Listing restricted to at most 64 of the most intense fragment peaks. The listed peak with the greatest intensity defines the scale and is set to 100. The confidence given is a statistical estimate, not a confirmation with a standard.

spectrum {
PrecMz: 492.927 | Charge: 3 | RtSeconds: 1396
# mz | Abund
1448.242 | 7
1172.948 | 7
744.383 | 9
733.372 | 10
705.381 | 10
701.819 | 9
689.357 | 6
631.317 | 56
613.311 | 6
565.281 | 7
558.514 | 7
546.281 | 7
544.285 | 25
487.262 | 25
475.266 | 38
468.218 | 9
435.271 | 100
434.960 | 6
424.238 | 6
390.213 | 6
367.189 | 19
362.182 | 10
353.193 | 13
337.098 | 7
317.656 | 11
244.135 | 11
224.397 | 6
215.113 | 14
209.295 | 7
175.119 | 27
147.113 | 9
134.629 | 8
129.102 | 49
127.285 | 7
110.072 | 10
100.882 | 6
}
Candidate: VHRDGPALSGPQSR [0.99]
Modified residues: none
Formula: C61H101N23O20
Intensity explained: 40%
Backbone bonds with an ion: 9 of 13
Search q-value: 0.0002
Protein match: Thymidine phosphorylase (TYMP, P19971)
Protein's organism: Homo sapiens
Order not fixed by the main ion series: H2-R3, D4-G5, P6-A7, Q12-S13
Annotation: immonium H 110.072; y1 175.119; y4(2+) 244.135; y11(3+) 362.182; b7(2+) 367.189; y3 390.213; y4 487.262; y5 544.285; b5 565.281; y6-H2O 613.311; y6 631.317; y13(2+) 689.357; a7 705.381; b7 733.372

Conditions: Sample species: Homo sapiens. The sample: run type: fraction series; material: kidney cortex biopsy, pooled; fraction: gel slice 13. Enzyme used for proteolysis: trypsin. Measurements were performed with Q Exactive HF as the instrument.